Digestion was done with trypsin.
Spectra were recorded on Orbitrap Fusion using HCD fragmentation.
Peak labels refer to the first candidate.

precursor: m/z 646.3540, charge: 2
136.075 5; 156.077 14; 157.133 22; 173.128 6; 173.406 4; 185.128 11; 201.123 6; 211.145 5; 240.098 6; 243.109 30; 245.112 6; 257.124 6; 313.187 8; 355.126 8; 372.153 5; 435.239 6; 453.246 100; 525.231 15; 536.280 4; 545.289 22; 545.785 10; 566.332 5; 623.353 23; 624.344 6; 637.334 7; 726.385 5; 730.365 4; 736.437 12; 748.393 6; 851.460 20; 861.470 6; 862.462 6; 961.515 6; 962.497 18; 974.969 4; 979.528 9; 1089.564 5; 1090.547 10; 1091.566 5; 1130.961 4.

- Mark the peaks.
  453.246 y4
243.109 y2
623.353 y6
157.133 a2
545.289 y10-H2O²⁺
851.460 y8
962.497 y9-NH3
156.077 y1
736.437 y7
185.128 b2
545.785 y10-NH3²⁺
1090.547 y10-NH3
979.528 y9
313.187 b3
961.515 y9-H2O
173.128 internal-IS-CO
435.239 y4-H2O
201.123 internal-IS
257.124 internal-QQ
566.332 y5
372.153 internal-QQD
726.385 b7
1089.564 y10-H2O
211.145 internal-IP

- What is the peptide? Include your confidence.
  AIQQDLGIPISH
Certainty: 99%
Other possibilities: none